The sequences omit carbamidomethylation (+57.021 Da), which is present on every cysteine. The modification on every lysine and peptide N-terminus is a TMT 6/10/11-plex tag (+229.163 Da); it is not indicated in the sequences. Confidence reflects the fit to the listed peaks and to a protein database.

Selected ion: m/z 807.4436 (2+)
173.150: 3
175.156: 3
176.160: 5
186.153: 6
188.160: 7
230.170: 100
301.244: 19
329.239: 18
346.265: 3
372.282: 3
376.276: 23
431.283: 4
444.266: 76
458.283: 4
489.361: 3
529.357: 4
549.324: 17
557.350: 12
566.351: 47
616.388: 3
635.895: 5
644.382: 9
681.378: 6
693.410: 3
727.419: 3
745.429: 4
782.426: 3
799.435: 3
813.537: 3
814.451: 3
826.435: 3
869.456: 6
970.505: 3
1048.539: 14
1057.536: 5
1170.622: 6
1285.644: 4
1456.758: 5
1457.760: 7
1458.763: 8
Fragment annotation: tag ion 230.170, b2 444.266, y2 566.351, y1 376.276, a1 301.244, b1 329.239, y2-NH3 549.324, b8 1048.539, b3 557.350, b4 644.382, y8 1170.622, y5 869.456, y3 681.378, y7 1057.536, y9 1285.644, a3 529.357, b5 745.429, y4 782.426, b5-H2O 727.419, y6 970.505, a4 616.388, b6-H2O 814.451
Putative IDs:
1) VDLSTSTDW[Trp->Kynurenin]K	90%
Matched intensity: 83%
Bond coverage: 9 of 9
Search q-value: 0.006
Source protein: ADP-ribose glycohydrolase MACROD1 (Macrod1, Q922B1)
Position in protein: 85-94

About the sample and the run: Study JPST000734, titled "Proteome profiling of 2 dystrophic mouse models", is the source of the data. The biological material was derived from Mus musculus. Recorded for this sample: strain: C57BL/6 background; material: tibialis anterior muscle; health: mixed: healthy and Duchenne muscular dystrophy models; multiplexed genotypes: wild type, mdx, mdx52 (3 mice each); fraction: IEF fraction 23. The protein sample was treated with trypsin for digestion. Fragmentation: HCD; instrument: Q Exactive.